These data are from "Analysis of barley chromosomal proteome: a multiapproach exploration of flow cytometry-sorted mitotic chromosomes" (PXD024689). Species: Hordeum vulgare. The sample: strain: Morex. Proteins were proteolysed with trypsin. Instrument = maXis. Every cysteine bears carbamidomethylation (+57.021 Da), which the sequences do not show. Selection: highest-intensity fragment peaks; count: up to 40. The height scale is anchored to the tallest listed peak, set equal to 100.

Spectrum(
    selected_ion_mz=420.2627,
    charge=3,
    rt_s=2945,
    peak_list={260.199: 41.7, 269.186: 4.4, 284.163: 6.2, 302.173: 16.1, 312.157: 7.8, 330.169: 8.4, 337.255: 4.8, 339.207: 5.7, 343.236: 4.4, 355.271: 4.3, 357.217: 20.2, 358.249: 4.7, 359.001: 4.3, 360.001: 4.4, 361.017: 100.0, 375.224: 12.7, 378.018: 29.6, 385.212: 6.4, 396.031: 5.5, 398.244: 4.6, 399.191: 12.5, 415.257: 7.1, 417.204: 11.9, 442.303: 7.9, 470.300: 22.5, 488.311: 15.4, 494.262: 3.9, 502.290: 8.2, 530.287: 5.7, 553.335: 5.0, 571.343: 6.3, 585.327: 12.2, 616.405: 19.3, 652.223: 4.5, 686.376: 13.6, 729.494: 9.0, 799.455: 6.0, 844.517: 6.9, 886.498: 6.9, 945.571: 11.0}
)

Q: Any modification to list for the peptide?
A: No reportable modification.

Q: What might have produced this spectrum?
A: LSLTDIKIDIK (prob. 99%)

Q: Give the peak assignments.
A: [(260.199, "y2"), (375.224, "y3"), (488.311, "y4"), (616.405, "y5"), (729.494, "y6"), (844.517, "y7"), (945.571, "y8"), (415.257, "b4"), (530.287, "b5"), (357.217, "y3-H2O"), (470.300, "y4-H2O"), (502.290, "a5"), (284.163, "internal SLT-H2O"), (302.173, "internal SLT"), (312.157, "internal LTD-H2O"), (330.169, "internal LTD"), (355.271, "internal IKI"), (417.204, "internal SLTD")]

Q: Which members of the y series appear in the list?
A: y2, y3, y4, y5, y6, y7 and y8.

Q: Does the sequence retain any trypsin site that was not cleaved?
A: Yes, 1: after K7.

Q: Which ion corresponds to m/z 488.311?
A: Assignment for m/z 488.311: y4, i.e. the last 4 residues (IDIK), charge 1+.

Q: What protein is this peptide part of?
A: Predicted protein (F2EDB5), residues 53 to 63 (other genes whose proteins hold it: 1).